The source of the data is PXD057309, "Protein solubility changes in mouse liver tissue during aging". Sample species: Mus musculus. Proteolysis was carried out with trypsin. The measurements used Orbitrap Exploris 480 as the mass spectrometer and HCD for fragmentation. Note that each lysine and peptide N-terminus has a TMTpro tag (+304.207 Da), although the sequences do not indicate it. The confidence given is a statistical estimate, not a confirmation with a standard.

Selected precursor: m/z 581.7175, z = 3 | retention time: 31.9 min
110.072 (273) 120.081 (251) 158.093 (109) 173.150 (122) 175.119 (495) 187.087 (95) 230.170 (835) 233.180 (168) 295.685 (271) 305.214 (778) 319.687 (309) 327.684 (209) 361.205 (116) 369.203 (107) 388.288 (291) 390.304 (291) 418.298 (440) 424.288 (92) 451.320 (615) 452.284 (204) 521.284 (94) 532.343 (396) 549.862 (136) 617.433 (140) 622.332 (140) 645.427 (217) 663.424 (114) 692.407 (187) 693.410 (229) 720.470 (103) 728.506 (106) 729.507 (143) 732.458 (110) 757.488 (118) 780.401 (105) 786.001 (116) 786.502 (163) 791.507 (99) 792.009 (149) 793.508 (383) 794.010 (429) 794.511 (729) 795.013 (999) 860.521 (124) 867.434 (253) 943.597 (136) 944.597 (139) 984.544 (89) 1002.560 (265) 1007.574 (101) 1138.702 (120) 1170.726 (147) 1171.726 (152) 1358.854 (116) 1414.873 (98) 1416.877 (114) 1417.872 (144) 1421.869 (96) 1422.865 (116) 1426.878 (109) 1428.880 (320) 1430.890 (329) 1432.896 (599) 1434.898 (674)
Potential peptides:
1. INLSQKK: confident
Matched intensity: 21%
Bonds covered: 6 of 6
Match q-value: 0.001
Protein match: Coatomer subunit beta (Copb1, Q9JIF7)
Protein positions: 944-950
Observed mass: 1742.131 Da
Ion assignments: 305.214 [intact tag] | 390.304 [a1] | 418.298 [b1] | 451.320 [y1] | 532.343 [b2] | 549.862 [y4^2+] | 617.433 [a3] | 645.427 [b3] | 663.424 [y6^2+] | 732.458 [b4] | 860.521 [b5]